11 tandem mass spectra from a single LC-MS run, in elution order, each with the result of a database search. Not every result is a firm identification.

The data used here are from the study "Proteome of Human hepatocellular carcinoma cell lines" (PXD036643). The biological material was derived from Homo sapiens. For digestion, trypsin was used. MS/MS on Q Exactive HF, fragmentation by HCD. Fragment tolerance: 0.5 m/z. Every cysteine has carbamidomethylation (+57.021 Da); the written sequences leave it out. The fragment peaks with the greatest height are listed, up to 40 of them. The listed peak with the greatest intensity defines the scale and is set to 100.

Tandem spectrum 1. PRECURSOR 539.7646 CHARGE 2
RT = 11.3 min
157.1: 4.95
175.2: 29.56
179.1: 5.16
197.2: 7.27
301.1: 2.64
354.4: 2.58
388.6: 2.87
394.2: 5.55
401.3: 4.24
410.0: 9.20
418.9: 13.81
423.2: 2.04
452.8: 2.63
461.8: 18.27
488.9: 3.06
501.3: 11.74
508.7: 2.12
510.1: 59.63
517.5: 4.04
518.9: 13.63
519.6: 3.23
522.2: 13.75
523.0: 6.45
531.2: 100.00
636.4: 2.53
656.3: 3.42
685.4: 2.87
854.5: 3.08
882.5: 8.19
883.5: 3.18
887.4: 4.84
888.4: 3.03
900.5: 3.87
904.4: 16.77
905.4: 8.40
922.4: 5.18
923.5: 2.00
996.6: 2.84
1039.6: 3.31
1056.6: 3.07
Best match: LEEQRPER, carrying a sodium ion in place of a proton (+21.982 Da) at an undetermined site (highly likely, 90%)
Peak assignments:
157.1: 4.95 y1-H2O
175.2: 29.56 y1
179.1: 5.16 ?
197.2: 7.27 ?
301.1: 2.64 ?
354.4: 2.58 ?
388.6: 2.87 ?
394.2: 5.55 b3
401.3: 4.24 y3
410.0: 9.20 y6-H2O++
418.9: 13.81 y6++
423.2: 2.04 ?
452.8: 2.63 b7++
461.8: 18.27 ?
488.9: 3.06 ?
501.3: 11.74 ?
508.7: 2.12 ?
510.1: 59.63 ?
517.5: 4.04 ?
518.9: 13.63 ?
519.6: 3.23 ?
522.2: 13.75 b4
523.0: 6.45 b4 iso1
531.2: 100.00 precursor-H2O++
636.4: 2.53 ?
656.3: 3.42 ?
685.4: 2.87 y5
854.5: 3.08 ?
882.5: 8.19 ?
883.5: 3.18 ?
887.4: 4.84 b7-NH3
888.4: 3.03 b7-NH3 iso1
900.5: 3.87 ?
904.4: 16.77 b7
905.4: 8.40 b7 iso1
922.4: 5.18 ?
923.5: 2.00 ?
996.6: 2.84 ?
1039.6: 3.31 ?
1056.6: 3.07 ?

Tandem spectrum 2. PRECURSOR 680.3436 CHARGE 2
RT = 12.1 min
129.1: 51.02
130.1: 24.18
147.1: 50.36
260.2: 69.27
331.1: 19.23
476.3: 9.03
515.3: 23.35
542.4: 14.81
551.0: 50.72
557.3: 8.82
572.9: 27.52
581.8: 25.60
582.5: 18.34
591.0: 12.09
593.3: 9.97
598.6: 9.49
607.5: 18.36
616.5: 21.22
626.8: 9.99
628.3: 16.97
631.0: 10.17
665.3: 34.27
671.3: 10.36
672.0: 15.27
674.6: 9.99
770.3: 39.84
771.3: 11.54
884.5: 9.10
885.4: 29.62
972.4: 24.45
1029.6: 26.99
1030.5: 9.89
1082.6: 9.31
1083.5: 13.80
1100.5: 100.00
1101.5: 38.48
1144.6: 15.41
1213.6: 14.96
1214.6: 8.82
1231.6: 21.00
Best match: KSN[Deamidated]GRPNETDIK (almost certain, 98%)
Peak assignments:
129.1: 51.02 y1-H2O
130.1: 24.18 ?
147.1: 50.36 y1
260.2: 69.27 y2
331.1: 19.23 b3
476.3: 9.03 y4
515.3: 23.35 y9++
542.4: 14.81 ?
551.0: 50.72 b10++
557.3: 8.82 ?
572.9: 27.52 y10++
581.8: 25.60 ?
582.5: 18.34 ?
591.0: 12.09 ?
593.3: 9.97 ?
598.6: 9.49 ?
607.5: 18.36 b11++ or y11-H2O++
616.5: 21.22 y11++
626.8: 9.99 ?
628.3: 16.97 ?
631.0: 10.17 ?
665.3: 34.27 ?
671.3: 10.36 precursor-H2O++
672.0: 15.27 ?
674.6: 9.99 ?
770.3: 39.84 ?
771.3: 11.54 ?
884.5: 9.10 b8
885.4: 29.62 ?
972.4: 24.45 y8
1029.6: 26.99 y9
1030.5: 9.89 y9 iso1
1082.6: 9.31 b10-H2O
1083.5: 13.80 b10-NH3
1100.5: 100.00 b10
1101.5: 38.48 b10 iso1
1144.6: 15.41 y10
1213.6: 14.96 b11
1214.6: 8.82 ?
1231.6: 21.00 y11

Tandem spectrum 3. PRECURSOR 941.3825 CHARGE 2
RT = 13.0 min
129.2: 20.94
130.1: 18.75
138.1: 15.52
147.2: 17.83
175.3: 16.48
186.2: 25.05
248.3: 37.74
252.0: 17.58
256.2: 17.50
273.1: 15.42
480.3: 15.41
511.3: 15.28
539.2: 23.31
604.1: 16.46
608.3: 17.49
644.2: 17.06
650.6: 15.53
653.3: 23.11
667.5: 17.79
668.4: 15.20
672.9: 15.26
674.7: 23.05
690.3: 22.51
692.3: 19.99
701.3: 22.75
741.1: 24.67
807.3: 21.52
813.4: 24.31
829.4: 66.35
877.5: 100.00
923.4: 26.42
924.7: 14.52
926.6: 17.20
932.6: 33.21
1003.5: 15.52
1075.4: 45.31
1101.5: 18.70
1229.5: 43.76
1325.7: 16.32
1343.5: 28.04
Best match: no peptide assigned

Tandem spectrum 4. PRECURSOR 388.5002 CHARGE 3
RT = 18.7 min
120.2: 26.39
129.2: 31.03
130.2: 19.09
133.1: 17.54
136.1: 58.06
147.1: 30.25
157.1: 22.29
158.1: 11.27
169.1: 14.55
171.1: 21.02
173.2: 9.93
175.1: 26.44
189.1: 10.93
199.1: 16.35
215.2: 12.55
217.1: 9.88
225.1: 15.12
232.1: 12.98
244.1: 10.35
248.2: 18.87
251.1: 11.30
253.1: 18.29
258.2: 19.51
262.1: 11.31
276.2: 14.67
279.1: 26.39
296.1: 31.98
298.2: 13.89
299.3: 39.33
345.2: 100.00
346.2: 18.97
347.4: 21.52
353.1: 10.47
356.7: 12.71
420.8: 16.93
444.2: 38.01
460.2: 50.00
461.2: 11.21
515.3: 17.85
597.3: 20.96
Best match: CYGADHDLGR (almost certain, 99%)
Peak assignments:
120.2: 26.39 ?
129.2: 31.03 ?
130.2: 19.09 ?
133.1: 17.54 a1
136.1: 58.06 immonium Y
147.1: 30.25 ?
157.1: 22.29 y1-H2O
158.1: 11.27 ?
169.1: 14.55 ?
171.1: 21.02 ?
173.2: 9.93 ?
175.1: 26.44 y1
189.1: 10.93 ?
199.1: 16.35 ?
215.2: 12.55 ?
217.1: 9.88 ?
225.1: 15.12 ?
232.1: 12.98 y2
244.1: 10.35 ?
248.2: 18.87 ?
251.1: 11.30 ?
253.1: 18.29 ?
258.2: 19.51 ?
262.1: 11.31 ?
276.2: 14.67 ?
279.1: 26.39 ?
296.1: 31.98 a2
298.2: 13.89 ?
299.3: 39.33 y5++
345.2: 100.00 y3
346.2: 18.97 ?
347.4: 21.52 ?
353.1: 10.47 a3 or b6++
356.7: 12.71 y6++
420.8: 16.93 y8++
444.2: 38.01 ?
460.2: 50.00 y4
461.2: 11.21 y4 iso1
515.3: 17.85 ?
597.3: 20.96 y5

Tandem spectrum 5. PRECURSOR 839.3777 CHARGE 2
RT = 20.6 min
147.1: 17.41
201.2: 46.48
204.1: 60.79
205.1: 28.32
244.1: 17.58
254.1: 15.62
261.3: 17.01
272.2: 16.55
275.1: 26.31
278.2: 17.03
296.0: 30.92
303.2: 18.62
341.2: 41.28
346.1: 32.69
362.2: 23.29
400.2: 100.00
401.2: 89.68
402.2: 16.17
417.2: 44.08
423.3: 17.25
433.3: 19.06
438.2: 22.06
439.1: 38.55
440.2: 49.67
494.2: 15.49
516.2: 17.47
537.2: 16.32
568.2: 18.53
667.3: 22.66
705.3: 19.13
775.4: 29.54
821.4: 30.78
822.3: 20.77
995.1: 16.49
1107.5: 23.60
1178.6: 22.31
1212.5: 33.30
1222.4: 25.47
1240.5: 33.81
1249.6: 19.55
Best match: EVAEAATGEDASSPPPK plus a sodium ion in place of a proton (+21.982 Da), site not determined (highly likely, 90%)
Peak assignments:
147.1: 17.41 y1
201.2: 46.48 a2
204.1: 60.79 ?
205.1: 28.32 ?
244.1: 17.58 y2
254.1: 15.62 ?
261.3: 17.01 ?
272.2: 16.55 a3
275.1: 26.31 ?
278.2: 17.03 ?
296.0: 30.92 ?
303.2: 18.62 ?
341.2: 41.28 y3
346.1: 32.69 ?
362.2: 23.29 ?
400.2: 100.00 ?
401.2: 89.68 ?
402.2: 16.17 ?
417.2: 44.08 ?
423.3: 17.25 ?
433.3: 19.06 ?
438.2: 22.06 y4
439.1: 38.55 ?
440.2: 49.67 ?
494.2: 15.49 ?
516.2: 17.47 ?
537.2: 16.32 ?
568.2: 18.53 ?
667.3: 22.66 ?
705.3: 19.13 ?
775.4: 29.54 ?
821.4: 30.78 ?
822.3: 20.77 ?
995.1: 16.49 ?
1107.5: 23.60 y11
1178.6: 22.31 y12
1212.5: 33.30 ?
1222.4: 25.47 b13-H2O
1240.5: 33.81 b13
1249.6: 19.55 y13

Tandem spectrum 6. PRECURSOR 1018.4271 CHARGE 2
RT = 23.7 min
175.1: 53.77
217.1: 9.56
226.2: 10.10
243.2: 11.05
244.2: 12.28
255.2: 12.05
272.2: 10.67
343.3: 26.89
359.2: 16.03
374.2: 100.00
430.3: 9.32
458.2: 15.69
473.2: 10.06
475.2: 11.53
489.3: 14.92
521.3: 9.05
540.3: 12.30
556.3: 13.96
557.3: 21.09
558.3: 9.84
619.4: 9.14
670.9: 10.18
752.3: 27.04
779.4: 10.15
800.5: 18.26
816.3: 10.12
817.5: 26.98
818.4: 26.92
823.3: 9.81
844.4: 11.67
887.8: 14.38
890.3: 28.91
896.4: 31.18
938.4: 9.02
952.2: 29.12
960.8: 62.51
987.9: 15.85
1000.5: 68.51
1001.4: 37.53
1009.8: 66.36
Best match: no reliable match

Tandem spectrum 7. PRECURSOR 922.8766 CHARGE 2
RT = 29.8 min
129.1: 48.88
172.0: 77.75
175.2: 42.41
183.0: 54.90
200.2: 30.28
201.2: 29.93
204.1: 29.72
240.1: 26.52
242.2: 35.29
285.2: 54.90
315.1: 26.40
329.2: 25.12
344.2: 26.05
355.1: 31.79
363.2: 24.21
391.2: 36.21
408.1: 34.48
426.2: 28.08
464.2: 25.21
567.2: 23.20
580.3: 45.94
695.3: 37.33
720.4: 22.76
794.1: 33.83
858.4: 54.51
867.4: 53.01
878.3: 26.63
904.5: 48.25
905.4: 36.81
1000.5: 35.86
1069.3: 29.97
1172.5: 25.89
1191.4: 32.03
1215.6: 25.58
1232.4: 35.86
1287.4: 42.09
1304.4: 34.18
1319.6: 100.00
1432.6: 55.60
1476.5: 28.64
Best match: GNIQLSYSDGDDCGHGK + a sodium ion in place of a proton (+21.982 Da) (site open) (highly likely, 90%)
Peak assignments:
129.1: 48.88 y1-H2O
172.0: 77.75 b2
175.2: 42.41 ?
183.0: 54.90 ?
200.2: 30.28 ?
201.2: 29.93 ?
204.1: 29.72 y2
240.1: 26.52 ?
242.2: 35.29 ?
285.2: 54.90 b3
315.1: 26.40 ?
329.2: 25.12 ?
344.2: 26.05 ?
355.1: 31.79 ?
363.2: 24.21 ?
391.2: 36.21 ?
408.1: 34.48 ?
426.2: 28.08 ?
464.2: 25.21 ?
567.2: 23.20 ?
580.3: 45.94 ?
695.3: 37.33 y6
720.4: 22.76 ?
794.1: 33.83 ?
858.4: 54.51 ?
867.4: 53.01 y8
878.3: 26.63 ?
904.5: 48.25 ?
905.4: 36.81 ?
1000.5: 35.86 ?
1069.3: 29.97 y10
1172.5: 25.89 ?
1191.4: 32.03 ?
1215.6: 25.58 ?
1232.4: 35.86 y11
1287.4: 42.09 b12
1304.4: 34.18 ?
1319.6: 100.00 y12
1432.6: 55.60 y13
1476.5: 28.64 a14

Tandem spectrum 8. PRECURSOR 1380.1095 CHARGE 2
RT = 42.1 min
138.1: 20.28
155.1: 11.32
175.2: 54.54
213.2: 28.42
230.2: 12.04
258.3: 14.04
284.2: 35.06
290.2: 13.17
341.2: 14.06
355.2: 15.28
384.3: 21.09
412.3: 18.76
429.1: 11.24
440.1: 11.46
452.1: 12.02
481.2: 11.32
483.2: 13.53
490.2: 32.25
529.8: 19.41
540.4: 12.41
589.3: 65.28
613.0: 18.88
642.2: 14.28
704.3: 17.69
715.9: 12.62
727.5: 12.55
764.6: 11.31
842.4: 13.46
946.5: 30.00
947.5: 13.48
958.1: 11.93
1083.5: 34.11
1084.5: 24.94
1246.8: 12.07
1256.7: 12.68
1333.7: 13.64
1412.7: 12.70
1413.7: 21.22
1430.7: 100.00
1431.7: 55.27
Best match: ADAPDAGAQSDSELPSYHQNDVSLDR at M+1 (highly likely, 90%)
Peak assignments:
138.1: 20.28 ?
155.1: 11.32 ?
175.2: 54.54 y1
213.2: 28.42 ?
230.2: 12.04 a3
258.3: 14.04 b3
284.2: 35.06 ?
290.2: 13.17 y2
341.2: 14.06 ?
355.2: 15.28 b4
384.3: 21.09 ?
412.3: 18.76 ?
429.1: 11.24 ?
440.1: 11.46 ?
452.1: 12.02 b5-H2O
481.2: 11.32 ?
483.2: 13.53 ?
490.2: 32.25 y4
529.8: 19.41 ?
540.4: 12.41 ?
589.3: 65.28 y5
613.0: 18.88 ?
642.2: 14.28 ?
704.3: 17.69 y6
715.9: 12.62 ?
727.5: 12.55 ?
764.6: 11.31 ?
842.4: 13.46 ?
946.5: 30.00 y8
947.5: 13.48 y8 iso1
958.1: 11.93 ?
1083.5: 34.11 y9
1084.5: 24.94 y9 iso1
1246.8: 12.07 y10
1256.7: 12.68 ?
1333.7: 13.64 y11
1412.7: 12.70 y12-H2O
1413.7: 21.22 y12-NH3
1430.7: 100.00 y12
1431.7: 55.27 y12 iso1

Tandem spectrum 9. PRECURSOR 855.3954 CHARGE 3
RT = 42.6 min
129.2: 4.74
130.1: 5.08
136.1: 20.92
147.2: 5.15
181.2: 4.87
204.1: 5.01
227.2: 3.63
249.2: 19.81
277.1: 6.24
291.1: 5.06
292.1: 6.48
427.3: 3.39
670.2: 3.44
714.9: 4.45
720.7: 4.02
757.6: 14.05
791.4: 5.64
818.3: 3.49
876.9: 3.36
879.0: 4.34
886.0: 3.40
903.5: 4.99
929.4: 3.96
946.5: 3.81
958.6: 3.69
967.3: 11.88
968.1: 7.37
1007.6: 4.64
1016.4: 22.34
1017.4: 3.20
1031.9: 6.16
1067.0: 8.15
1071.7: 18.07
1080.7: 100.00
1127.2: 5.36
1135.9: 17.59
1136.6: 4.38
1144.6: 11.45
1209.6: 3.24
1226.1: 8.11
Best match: LYQPEYQEVSTEEQREEISGK with a sodium ion in place of a proton (+21.982 Da) (unlocalised) (highly likely, 90%)
Peak assignments:
129.2: 4.74 y1-H2O
130.1: 5.08 y1-NH3
136.1: 20.92 immonium Y
147.2: 5.15 y1
181.2: 4.87 ?
204.1: 5.01 y2
227.2: 3.63 ?
249.2: 19.81 a2
277.1: 6.24 b2
291.1: 5.06 y3
292.1: 6.48 ?
427.3: 3.39 ?
670.2: 3.44 ?
714.9: 4.45 ?
720.7: 4.02 ?
757.6: 14.05 y19-H2O+++
791.4: 5.64 ?
818.3: 3.49 y7
876.9: 3.36 y15-H2O++
879.0: 4.34 ?
886.0: 3.40 y15++
903.5: 4.99 ?
929.4: 3.96 ?
946.5: 3.81 y8
958.6: 3.69 y16-H2O++
967.3: 11.88 y16++
968.1: 7.37 ?
1007.6: 4.64 b16-H2O++
1016.4: 22.34 b16++
1017.4: 3.20 ?
1031.9: 6.16 y17++
1067.0: 8.15 ?
1071.7: 18.07 y18-H2O++
1080.7: 100.00 y18++
1127.2: 5.36 ?
1135.9: 17.59 y19-H2O++ or y19-NH3++
1136.6: 4.38 ?
1144.6: 11.45 y19++
1209.6: 3.24 b20++
1226.1: 8.11 y20++

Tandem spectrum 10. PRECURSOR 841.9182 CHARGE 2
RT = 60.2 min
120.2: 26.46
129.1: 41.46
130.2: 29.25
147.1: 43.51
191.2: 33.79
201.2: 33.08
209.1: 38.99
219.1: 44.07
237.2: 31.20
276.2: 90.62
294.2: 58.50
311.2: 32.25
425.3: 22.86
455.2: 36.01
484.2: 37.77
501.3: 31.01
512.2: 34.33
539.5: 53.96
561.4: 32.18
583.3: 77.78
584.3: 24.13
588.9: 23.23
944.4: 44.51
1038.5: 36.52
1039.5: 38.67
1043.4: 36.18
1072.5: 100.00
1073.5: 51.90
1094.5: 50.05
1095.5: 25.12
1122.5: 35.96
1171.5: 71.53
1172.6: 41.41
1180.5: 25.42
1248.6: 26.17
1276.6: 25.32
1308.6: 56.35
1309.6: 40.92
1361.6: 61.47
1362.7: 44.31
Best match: AFGVHVSCIEPGLFK with a sodium ion in place of a proton (+21.982 Da); the site is not settled (highly likely, 90%)
Peak assignments:
120.2: 26.46 immonium F
129.1: 41.46 y1-H2O
130.2: 29.25 ?
147.1: 43.51 y1
191.2: 33.79 a2
201.2: 33.08 ?
209.1: 38.99 ?
219.1: 44.07 b2
237.2: 31.20 ?
276.2: 90.62 b3 or y2-H2O
294.2: 58.50 y2
311.2: 32.25 ?
425.3: 22.86 ?
455.2: 36.01 ?
484.2: 37.77 ?
501.3: 31.01 ?
512.2: 34.33 b5
539.5: 53.96 ?
561.4: 32.18 y5
583.3: 77.78 a6
584.3: 24.13 ?
588.9: 23.23 ?
944.4: 44.51 ?
1038.5: 36.52 ?
1039.5: 38.67 ?
1043.4: 36.18 ?
1072.5: 100.00 y9
1073.5: 51.90 y9 iso1
1094.5: 50.05 ?
1095.5: 25.12 ?
1122.5: 35.96 b10
1171.5: 71.53 y10
1172.6: 41.41 y10 iso1
1180.5: 25.42 ?
1248.6: 26.17 a12
1276.6: 25.32 b12
1308.6: 56.35 y11
1309.6: 40.92 y11 iso1
1361.6: 61.47 ?
1362.7: 44.31 ?

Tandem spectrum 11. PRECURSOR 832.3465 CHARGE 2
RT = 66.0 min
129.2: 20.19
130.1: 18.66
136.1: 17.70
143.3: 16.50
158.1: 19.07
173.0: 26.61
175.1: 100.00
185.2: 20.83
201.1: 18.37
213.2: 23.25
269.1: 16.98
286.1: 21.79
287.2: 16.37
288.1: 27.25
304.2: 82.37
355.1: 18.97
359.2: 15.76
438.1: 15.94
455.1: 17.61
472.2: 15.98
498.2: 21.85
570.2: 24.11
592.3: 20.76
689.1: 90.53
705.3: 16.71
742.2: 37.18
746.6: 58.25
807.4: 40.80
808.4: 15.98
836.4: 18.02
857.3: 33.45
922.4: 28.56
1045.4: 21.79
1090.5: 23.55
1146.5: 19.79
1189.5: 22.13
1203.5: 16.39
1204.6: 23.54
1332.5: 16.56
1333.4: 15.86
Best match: GDDGIFDDNFIEER with a sodium ion in place of a proton (+21.982 Da) (unlocalised) (about even, 40%); anything else (about even, 60%)
Peak assignments:
129.2: 20.19 ?
130.1: 18.66 ?
136.1: 17.70 ?
143.3: 16.50 ?
158.1: 19.07 y1-NH3
173.0: 26.61 b2
175.1: 100.00 y1
185.2: 20.83 ?
201.1: 18.37 ?
213.2: 23.25 ?
269.1: 16.98 ?
286.1: 21.79 y2-H2O
287.2: 16.37 ?
288.1: 27.25 b3
304.2: 82.37 y2
355.1: 18.97 ?
359.2: 15.76 ?
438.1: 15.94 ?
455.1: 17.61 ?
472.2: 15.98 ?
498.2: 21.85 ?
570.2: 24.11 ?
592.3: 20.76 ?
689.1: 90.53 y11++
705.3: 16.71 ?
742.2: 37.18 b7
746.6: 58.25 y12++
807.4: 40.80 y6
808.4: 15.98 y6 iso1
836.4: 18.02 ?
857.3: 33.45 b8
922.4: 28.56 y7
1045.4: 21.79 ?
1090.5: 23.55 ?
1146.5: 19.79 ?
1189.5: 22.13 y9-NH3
1203.5: 16.39 a11
1204.6: 23.54 ?
1332.5: 16.56 ?
1333.4: 15.86 ?